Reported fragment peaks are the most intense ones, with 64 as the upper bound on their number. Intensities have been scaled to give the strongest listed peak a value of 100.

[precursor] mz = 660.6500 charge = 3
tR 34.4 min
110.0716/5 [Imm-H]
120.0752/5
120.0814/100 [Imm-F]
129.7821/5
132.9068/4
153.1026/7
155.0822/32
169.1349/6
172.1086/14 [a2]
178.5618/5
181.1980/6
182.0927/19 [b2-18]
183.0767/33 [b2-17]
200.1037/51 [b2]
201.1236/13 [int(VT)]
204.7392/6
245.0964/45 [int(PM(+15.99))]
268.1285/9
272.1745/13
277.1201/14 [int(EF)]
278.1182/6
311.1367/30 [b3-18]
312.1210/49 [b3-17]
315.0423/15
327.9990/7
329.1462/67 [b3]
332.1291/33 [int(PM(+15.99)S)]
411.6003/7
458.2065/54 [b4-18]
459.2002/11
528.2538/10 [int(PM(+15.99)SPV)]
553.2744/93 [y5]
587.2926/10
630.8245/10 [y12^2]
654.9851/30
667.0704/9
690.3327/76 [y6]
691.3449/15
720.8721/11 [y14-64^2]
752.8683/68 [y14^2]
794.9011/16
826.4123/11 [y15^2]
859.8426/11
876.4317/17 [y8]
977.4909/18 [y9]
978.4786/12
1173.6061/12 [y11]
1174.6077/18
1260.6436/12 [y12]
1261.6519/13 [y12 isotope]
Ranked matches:
  QAEFPM(+15.99)SPVTSVHGGTYR, probability 99%
Modified residues: oxidation on M6 | Molecular formula: C86H130N24O28S | Share of listed intensity explained: 77% | Source protein: Leukocyte immunoglobulin-like receptor subfamily B member 4 (LILRB4, Q8NHJ6) | Protein's organism: Homo sapiens | Precursor neutral mass: 1978.928 Da

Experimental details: Sample from Homo sapiens. Peptide fragmentation: HCD.